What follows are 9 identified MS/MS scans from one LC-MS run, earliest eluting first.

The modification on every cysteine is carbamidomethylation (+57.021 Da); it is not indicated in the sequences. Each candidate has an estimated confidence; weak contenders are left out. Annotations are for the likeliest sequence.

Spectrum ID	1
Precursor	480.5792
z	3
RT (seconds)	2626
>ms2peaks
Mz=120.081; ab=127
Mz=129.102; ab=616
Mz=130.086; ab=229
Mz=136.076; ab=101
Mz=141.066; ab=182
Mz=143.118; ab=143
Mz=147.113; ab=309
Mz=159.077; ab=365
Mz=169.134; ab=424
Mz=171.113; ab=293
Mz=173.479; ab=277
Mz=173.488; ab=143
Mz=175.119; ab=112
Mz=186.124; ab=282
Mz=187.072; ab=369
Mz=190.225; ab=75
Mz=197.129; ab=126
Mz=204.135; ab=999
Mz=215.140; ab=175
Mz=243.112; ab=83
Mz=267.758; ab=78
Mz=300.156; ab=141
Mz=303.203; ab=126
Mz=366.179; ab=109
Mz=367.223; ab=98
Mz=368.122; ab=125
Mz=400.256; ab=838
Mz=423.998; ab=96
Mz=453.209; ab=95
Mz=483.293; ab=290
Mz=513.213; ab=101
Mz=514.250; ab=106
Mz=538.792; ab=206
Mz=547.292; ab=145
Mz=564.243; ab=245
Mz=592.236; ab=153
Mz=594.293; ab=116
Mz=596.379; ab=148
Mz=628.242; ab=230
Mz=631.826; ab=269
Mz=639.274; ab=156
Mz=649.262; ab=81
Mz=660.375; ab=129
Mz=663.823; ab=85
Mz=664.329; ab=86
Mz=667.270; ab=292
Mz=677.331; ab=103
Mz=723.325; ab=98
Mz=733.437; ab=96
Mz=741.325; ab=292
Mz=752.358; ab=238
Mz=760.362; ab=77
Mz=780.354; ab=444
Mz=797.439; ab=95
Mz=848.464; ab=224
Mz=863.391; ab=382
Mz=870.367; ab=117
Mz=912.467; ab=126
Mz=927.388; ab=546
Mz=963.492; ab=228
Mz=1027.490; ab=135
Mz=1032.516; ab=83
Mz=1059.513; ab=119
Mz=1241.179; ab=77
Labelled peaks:
147.113,y1
204.135,y2
303.203,y3
400.256,y4
547.292,y5
660.375,y6
797.439,y7
912.467,y8
1027.490,y9
514.250,y9++
663.823,y12++
171.113,b2
300.156,b3
780.354,b7
129.102,y1-H2O
130.086,y1-NH3
186.124,y2-H2O
483.293,y5-CH4SO
596.379,y6-CH4SO
733.437,y7-CH4SO
848.464,y8-CH4SO
963.492,y9-CH4SO
631.826,y12-CH4SO++
143.118,a2
752.358,a7
366.179,internal-DHL
368.122,internal-DDH
513.213,internal-DHLM[Oxidation]
664.329,y12++ isotope
Assignment: IGELDDHLM[Oxidation]PVGK - 0.99
Mods: oxidation on M9 | Monoisotopic mass: 1438.7126 Da | Bonds covered: 12 of 12 | Neutral mass: 1438.716 Da | Order not fixed by the main ion series: none

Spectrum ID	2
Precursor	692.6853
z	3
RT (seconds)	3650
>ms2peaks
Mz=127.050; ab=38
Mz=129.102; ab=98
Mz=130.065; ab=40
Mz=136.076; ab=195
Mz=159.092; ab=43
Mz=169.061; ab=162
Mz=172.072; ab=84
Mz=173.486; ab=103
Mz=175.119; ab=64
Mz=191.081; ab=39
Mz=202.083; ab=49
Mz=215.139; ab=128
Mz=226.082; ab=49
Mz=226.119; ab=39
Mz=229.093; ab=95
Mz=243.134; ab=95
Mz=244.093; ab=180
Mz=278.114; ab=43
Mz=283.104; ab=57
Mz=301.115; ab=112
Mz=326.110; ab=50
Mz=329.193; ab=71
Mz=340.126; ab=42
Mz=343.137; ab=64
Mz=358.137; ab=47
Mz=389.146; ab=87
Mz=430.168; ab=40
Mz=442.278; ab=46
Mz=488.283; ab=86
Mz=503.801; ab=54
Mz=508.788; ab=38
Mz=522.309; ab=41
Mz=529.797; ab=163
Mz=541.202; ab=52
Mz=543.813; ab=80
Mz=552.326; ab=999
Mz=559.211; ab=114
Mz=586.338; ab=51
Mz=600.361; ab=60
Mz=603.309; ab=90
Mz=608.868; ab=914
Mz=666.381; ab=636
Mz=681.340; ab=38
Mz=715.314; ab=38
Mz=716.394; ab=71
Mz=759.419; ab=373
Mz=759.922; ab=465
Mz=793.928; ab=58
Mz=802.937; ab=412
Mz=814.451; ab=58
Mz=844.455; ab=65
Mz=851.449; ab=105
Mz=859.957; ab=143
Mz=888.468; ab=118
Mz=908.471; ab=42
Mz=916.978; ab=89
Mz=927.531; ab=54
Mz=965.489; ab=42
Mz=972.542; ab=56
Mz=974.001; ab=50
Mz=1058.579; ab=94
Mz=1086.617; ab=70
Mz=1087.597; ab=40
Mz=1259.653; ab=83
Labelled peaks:
175.119,y1
859.957,y16++
916.978,y17++
244.093,b2
358.137,b3
851.449,y16-NH3++
908.471,y17-NH3++
226.082,b2-H2O
340.126,b3-H2O
559.211,b5-NH3
Assignment: DQNFAGATAIHHPNVAEKR - 0.90
Mods: none | Monoisotopic mass: 2075.0297 Da | Bonds covered: 3 of 18 | Neutral mass: 2075.034 Da | Order not fixed by the main ion series: D1-Q2, F4-K18

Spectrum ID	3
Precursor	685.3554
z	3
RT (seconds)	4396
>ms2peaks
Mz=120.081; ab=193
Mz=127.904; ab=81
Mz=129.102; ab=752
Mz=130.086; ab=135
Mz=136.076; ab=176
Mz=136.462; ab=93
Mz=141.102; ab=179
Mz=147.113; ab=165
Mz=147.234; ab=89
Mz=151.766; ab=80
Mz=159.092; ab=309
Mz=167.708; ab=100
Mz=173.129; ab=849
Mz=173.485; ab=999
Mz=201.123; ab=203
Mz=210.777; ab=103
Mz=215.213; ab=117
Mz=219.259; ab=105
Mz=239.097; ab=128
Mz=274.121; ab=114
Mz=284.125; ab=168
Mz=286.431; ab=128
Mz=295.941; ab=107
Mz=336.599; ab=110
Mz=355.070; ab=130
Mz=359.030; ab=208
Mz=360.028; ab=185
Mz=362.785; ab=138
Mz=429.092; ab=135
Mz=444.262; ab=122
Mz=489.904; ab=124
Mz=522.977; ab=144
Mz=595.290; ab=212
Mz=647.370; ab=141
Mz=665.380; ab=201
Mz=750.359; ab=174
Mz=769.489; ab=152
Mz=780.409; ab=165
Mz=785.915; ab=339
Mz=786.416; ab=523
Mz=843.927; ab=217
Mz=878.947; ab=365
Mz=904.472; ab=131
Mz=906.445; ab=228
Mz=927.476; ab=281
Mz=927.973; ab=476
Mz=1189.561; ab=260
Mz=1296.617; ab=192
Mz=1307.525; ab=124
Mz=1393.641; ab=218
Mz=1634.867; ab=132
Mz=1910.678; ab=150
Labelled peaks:
147.113,y1
665.380,y5
780.409,y6
785.915,y12++
878.947,y14++
927.476,y15++
201.123,b2
129.102,y1-H2O
130.086,y1-NH3
444.262,y3-NH3
173.129,a2
284.125,internal-PAD
750.359,internal-PADFRY
120.081,imm F
136.076,imm Y
159.092,imm W
786.416,y12++ isotope
927.973,y15++ isotope
Assignment: SLPADFRYPNLDFGWKK - 0.90
Mods: none | Monoisotopic mass: 2053.0421 Da | Bonds covered: 6 of 16 | Neutral mass: 2053.044 Da | Order not fixed by the main ion series: S1-L2, A4-D5, F6-L11, F13-K16

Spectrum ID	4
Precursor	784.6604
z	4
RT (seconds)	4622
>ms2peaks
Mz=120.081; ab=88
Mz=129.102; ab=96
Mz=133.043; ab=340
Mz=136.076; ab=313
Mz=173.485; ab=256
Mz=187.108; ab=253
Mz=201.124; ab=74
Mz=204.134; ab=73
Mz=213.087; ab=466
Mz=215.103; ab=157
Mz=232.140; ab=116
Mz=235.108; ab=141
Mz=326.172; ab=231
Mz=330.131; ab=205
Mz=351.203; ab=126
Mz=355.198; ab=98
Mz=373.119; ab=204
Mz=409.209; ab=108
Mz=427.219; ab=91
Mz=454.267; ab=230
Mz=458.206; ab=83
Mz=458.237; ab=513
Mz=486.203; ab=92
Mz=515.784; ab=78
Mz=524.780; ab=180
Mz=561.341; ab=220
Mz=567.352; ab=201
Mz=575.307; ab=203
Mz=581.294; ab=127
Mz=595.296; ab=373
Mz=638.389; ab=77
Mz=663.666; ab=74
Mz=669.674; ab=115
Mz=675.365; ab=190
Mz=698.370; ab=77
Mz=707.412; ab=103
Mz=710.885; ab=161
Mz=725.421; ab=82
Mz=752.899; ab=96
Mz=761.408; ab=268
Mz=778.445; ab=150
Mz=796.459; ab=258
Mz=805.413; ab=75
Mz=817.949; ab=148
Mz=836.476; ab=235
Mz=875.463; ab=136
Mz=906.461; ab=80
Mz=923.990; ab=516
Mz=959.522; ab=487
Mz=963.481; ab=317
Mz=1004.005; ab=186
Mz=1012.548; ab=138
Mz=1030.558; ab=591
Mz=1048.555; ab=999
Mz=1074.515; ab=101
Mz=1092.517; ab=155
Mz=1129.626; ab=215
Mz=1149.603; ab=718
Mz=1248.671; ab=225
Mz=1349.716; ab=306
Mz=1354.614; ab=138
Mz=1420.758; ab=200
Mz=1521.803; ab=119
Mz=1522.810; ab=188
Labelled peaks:
232.140,y2
458.237,y4
595.296,y5
836.476,y7
1048.555,y9
524.780,y9++
1149.603,y10
575.307,y10++
1248.671,y11
1349.716,y12
675.365,y12++
1420.758,y13
710.885,y13++
1521.803,y14
761.408,y14++
817.949,y15++
875.463,y16++
923.990,y17++
1004.005,y18++
669.674,y18+++
638.389,b7
725.421,b8
796.459,b9
959.522,b10
1030.558,b11
1129.626,b12
752.899,y14-NH3++
707.412,b8-H2O
778.445,b9-H2O
1012.548,b11-H2O
201.124,internal-SL
213.087,internal-PD
235.108,internal-AY
326.172,internal-PDI
355.198,internal-PGSL
373.119,internal-CPD
427.219,internal-PDIT
454.267,internal-PDLK
486.203,internal-CPDI
567.352,internal-PGSLVI
133.043,imm C(cam)
136.076,imm Y
1522.810,y14 isotope
Assignment: APGSLVISAYAVCPDITATVTPDLKHPEGR - 0.95
Mods: only the fixed ones | Monoisotopic mass: 3134.6070 Da | Bonds covered: 19 of 29 | Neutral mass: 3134.612 Da | Order not fixed by the main ion series: A1-I7, P22-D23, L24-K25, P27-E28, G29-R30

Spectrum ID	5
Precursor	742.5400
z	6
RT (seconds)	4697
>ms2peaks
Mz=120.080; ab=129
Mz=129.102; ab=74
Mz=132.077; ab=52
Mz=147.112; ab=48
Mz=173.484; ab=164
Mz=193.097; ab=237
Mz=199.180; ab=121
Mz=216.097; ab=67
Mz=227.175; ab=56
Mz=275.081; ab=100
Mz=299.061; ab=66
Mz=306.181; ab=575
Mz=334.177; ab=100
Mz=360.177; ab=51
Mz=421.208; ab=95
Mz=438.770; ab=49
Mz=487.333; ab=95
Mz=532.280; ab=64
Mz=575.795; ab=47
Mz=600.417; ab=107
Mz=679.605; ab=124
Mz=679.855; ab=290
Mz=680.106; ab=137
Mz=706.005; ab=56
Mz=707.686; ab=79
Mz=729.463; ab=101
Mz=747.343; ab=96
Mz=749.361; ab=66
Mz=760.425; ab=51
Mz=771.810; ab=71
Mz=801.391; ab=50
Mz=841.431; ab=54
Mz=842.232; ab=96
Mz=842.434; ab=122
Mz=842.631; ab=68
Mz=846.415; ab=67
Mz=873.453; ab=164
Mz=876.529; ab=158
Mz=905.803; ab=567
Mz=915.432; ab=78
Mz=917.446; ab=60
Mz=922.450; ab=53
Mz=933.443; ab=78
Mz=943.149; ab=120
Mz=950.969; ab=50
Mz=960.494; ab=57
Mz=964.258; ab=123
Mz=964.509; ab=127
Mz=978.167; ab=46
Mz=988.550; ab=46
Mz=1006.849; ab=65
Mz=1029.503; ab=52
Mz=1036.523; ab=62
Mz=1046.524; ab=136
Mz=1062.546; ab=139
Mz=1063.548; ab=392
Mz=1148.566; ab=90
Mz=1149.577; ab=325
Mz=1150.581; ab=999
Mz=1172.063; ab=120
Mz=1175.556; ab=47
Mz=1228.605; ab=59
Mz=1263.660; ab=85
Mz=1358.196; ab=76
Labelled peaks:
147.112,y1
600.417,y5
988.550,y9
922.450,y16++
950.969,y17++
873.453,y24+++
1358.196,y25++
905.803,y25+++
747.343,b6
846.415,b7
933.443,b8
1046.524,b9
129.102,y1-H2O
915.432,b8-H2O
1029.503,b9-NH3
334.177,internal-FVS
120.080,imm F
Assignment: NNKNEFVSLINCSSQPPLISHGIGKDVESCHDMAALNILK - 0.90
Mods: only the fixed ones | Monoisotopic mass: 4449.1879 Da | Bonds covered: 11 of 39 | Neutral mass: 4449.196 Da | Order not fixed by the main ion series: N1-F6, I10-Q15, P17-I23, K25-H31, D32-A35, L36-L39

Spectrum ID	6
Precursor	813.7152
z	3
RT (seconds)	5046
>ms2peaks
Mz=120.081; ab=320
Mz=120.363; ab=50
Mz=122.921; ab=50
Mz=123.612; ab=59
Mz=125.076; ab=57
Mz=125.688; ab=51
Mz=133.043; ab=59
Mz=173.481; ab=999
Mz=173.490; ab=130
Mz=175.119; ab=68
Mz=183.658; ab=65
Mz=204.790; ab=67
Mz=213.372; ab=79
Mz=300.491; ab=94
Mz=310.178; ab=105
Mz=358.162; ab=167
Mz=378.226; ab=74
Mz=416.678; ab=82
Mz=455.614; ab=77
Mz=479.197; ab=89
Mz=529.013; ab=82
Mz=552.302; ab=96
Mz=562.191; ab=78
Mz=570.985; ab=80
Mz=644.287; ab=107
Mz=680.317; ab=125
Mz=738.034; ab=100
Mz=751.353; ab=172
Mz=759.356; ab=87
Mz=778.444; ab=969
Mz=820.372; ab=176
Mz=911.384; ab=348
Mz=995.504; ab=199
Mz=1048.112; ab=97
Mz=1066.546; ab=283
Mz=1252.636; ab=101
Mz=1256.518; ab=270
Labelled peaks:
310.178,y2
552.302,y4
995.504,y8
1066.546,y9
1252.636,y11
680.317,b5
751.353,b6
911.384,b7
1256.518,b10-H2O
358.162,internal-IDE
120.081,imm F
133.043,imm C(cam)
Assignment: FDRFNACFESVATNIDEIYK - 0.90
Mods: only the fixed ones | Monoisotopic mass: 2438.1213 Da | Bonds covered: 8 of 19 | Neutral mass: 2438.124 Da | Order not fixed by the main ion series: F1-N5, F8-E9, S10-V11, T13-D16, E17-I18, Y19-K20

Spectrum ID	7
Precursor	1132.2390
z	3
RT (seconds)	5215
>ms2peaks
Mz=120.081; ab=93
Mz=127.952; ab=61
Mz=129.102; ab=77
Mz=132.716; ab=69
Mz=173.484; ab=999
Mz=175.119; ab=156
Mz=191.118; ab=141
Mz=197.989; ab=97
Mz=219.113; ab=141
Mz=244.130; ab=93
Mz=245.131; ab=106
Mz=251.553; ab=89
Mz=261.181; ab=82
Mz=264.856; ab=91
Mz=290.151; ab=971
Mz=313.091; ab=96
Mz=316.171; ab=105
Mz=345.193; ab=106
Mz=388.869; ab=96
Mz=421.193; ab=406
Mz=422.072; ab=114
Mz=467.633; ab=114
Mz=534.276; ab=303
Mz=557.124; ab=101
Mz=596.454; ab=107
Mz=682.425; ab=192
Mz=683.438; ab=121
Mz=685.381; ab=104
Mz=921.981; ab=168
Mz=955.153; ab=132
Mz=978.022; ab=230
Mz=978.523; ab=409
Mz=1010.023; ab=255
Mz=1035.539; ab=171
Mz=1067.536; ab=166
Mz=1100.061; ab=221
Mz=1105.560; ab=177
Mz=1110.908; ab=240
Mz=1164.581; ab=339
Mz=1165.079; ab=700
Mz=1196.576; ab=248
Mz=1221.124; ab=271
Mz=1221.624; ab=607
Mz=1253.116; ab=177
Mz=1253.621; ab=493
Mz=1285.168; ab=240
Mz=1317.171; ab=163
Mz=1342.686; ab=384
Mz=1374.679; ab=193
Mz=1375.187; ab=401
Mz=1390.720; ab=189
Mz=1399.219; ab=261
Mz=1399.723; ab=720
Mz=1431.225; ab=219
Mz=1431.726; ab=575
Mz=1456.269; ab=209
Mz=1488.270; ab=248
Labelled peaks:
175.119,y1
682.425,y6
685.381,y13++
1010.023,y19++
1067.536,y20++
1196.576,y22++
1253.116,y23++
1317.171,y24++
1374.679,y25++
1431.225,y26++
219.113,b2
290.151,b3
421.193,b4
534.276,b5
978.022,y19-CH4SO++
1035.539,y20-CH4SO++
1164.581,y22-CH4SO++
1221.124,y23-CH4SO++
1285.168,y24-CH4SO++
1342.686,y25-CH4SO++
1399.219,y26-CH4SO++
191.118,a2
1110.908,parent-CH4SO+++
244.130,internal-TAA
316.171,internal-AMI
120.081,imm F
978.523,y19-CH4SO++ isotope
1165.079,y22-CH4SO++ isotope
1221.624,y23-CH4SO++ isotope
1253.621,y23++ isotope
1375.187,y25++ isotope
1399.723,y26-CH4SO++ isotope
1431.726,y26++ isotope
Assignment: AFAMIIDKLEEDINSSM[Oxidation]TNSTAASRPPVTLR - 0.90
Mods: oxidation on M17 | Monoisotopic mass: 3393.6908 Da | Bonds covered: 13 of 30 | Neutral mass: 3393.695 Da | Order not fixed by the main ion series: A1-F2, I13-T18, N19-R25, P26-L30

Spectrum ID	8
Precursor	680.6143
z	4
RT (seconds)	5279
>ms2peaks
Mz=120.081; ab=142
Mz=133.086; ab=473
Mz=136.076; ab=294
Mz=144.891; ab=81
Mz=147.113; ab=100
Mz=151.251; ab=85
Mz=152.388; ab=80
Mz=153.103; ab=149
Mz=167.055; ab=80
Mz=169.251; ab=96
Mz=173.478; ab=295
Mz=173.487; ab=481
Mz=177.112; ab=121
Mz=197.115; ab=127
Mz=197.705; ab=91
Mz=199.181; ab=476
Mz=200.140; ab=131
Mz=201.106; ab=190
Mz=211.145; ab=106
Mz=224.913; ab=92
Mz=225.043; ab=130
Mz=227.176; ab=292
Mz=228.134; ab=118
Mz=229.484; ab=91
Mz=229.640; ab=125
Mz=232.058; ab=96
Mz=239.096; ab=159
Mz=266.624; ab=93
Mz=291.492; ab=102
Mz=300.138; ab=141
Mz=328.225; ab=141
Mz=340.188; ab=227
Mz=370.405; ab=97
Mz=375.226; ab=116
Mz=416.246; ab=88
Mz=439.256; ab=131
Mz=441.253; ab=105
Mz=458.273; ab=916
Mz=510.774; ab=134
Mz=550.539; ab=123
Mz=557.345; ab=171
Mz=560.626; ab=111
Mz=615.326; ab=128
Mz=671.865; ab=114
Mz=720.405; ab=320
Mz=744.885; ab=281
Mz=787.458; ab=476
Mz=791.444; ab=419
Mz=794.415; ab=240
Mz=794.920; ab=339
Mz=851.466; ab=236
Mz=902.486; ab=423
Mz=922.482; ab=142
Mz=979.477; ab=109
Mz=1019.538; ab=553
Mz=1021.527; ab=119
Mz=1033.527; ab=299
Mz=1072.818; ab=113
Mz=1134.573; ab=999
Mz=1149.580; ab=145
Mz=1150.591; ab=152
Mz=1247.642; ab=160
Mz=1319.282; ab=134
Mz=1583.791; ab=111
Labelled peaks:
458.273,y4
229.640,y4++
557.345,y5
720.405,y6
791.444,y7
922.482,y8
1019.538,y9
228.134,b2
979.477,b8
1149.580,b10
744.885,b13++
794.415,b14++
671.865,y12-H2O++
200.140,a2
300.138,internal-PMA
340.188,internal-PIE
439.256,internal-PIEV
441.253,internal-VIPM
136.076,imm Y
794.920,b14++ isotope
1150.591,b10 isotope
Assignment: NLGDQWHKGIPIEVIPMAYVPVSR - 0.90
Mods: none | Monoisotopic mass: 2718.4316 Da | Bonds covered: 11 of 23 | Neutral mass: 2718.428 Da | Order not fixed by the main ion series: N1-L2, G3-K8, G9-I10, P11-E13, P21-R24

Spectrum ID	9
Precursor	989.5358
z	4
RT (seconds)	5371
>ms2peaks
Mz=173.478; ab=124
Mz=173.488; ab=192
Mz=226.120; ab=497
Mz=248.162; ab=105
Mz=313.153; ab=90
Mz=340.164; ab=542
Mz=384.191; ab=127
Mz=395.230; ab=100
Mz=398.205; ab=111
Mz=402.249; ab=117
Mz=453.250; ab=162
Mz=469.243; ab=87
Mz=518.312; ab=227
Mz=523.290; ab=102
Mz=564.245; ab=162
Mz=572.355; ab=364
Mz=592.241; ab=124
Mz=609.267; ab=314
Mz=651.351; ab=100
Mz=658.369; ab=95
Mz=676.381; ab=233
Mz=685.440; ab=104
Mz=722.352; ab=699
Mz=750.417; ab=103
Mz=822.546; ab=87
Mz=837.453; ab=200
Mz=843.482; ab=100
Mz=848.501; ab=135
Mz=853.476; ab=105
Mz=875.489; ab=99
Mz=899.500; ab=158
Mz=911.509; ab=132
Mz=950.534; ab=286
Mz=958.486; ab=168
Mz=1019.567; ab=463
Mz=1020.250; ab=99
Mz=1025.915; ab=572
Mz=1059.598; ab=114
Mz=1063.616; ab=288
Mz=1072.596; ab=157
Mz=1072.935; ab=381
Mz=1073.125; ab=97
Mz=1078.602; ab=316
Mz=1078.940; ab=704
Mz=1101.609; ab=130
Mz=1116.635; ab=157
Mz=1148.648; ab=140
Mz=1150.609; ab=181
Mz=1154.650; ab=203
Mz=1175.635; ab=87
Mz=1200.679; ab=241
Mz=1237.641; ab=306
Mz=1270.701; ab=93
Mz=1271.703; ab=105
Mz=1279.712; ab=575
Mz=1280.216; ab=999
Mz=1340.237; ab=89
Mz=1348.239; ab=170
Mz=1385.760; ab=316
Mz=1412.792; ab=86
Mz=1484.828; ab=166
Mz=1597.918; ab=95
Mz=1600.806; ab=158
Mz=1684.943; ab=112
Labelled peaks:
248.162,y2
395.230,y3
523.290,y4
651.351,y5
750.417,y6
837.453,y7
950.534,y8
1063.616,y9
1200.679,y10
1385.760,y12
1484.828,y13
1597.918,y14
1684.943,y15
911.509,y16++
1073.125,y19++
1116.635,y20++
1279.712,y23++
853.476,y23+++
1348.239,y24++
1025.915,y28+++
1059.598,y29+++
1078.602,y30+++
609.267,b6
722.352,b7
1270.701,y23-H2O++
592.241,b6-NH3
226.120,internal-PQ
313.153,internal-SPQ
340.164,internal-PQN
384.191,internal-ASPQ
453.250,internal-PQNL
518.312,internal-PGLLH
1078.940,y30+++ isotope
1280.216,y23++ isotope
Assignment: [Gln->pyro-Glu]-QASPQNLGTPGLLHPQTSPLLHSLVGQHILSVQQFTK - 0.99
Mods: cyclisation to pyroglutamate on the N-terminus | Monoisotopic mass: 3954.1116 Da | Bonds covered: 22 of 36 | Neutral mass: 3954.114 Da | Order not fixed by the main ion series: Q1-N6, P10-L13, P15-T17, P19-L21, G26-Q27, T36-K37

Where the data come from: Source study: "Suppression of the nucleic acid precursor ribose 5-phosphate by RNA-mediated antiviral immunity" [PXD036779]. In terms of species, the sample is from Homo sapiens. GFP-Trap capture from RIPA lysates; TCEP/CAA reduction-alkylation, trypsin digestion; nanoLC on Acclaim PepMap C18 (50 cm), 98 min gradient; Orbitrap Fusion Tribrid, DDA; Byonic search for phosphosites. The sample: strain: HEK293 (PKR suppressed); material: cells; time: 48 h after transfection; extract: GFP-Trap pull-down, tryptic digest. Enzyme: trypsin. The peptides were measured on Orbitrap Fusion.